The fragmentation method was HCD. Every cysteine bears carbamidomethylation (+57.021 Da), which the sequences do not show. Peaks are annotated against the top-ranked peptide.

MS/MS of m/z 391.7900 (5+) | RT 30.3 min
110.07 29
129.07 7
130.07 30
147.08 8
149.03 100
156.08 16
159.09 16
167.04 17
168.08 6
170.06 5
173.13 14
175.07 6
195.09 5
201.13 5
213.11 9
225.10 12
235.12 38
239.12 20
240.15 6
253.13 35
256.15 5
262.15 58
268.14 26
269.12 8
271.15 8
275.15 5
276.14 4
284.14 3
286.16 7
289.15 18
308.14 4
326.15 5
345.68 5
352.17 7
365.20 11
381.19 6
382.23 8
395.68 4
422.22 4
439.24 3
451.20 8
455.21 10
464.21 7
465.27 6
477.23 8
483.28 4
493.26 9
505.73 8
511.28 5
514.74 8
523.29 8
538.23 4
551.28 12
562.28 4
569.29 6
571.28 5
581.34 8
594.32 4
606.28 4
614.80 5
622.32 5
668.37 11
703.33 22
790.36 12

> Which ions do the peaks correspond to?
156.08 y1 +H; 253.13 y2 +P; 477.23 y4 +SH; 239.12 y4^2+; 606.28 y5 +E; 703.33 y6 +P; 352.17 y6^2+; 790.36 y7 +S; 395.68 y7^2+; 464.21 y8^2+ +H; 514.74 y9^2+ +T; 571.28 y10^2+ +L; 381.19 y10^3+; 614.80 y11^2+ +S; 286.16 b2 +ER; 569.29 b4 +PW; 235.12 y2-H2O; 455.21 y8-H2O^2+; 505.73 y9-H2O^2+; 562.28 y10-H2O^2+; 268.14 b2-H2O; 365.20 b3-H2O; 551.28 b4-H2O; 276.14 b4-H2O^2+; 622.32 b5-H2O; 308.14 int(THS-H2O); 326.15 int(THS); 439.24 int(SLTH); 451.20 int(HSPE); 110.07 H immonium; 159.09 W immonium

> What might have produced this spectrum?
1) ERPWASSLTHSPESHPH 99%

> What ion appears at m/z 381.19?
m/z 381.19 is assigned as y10^3+, that is, the last 10 residues (LTHSPESHPH), charge 3+.

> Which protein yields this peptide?
Putative protein FRMPD2-like (FRMPD2B, Q6IN97), residues 253 to 269; the same sequence is also encoded elsewhere (other genes: 1).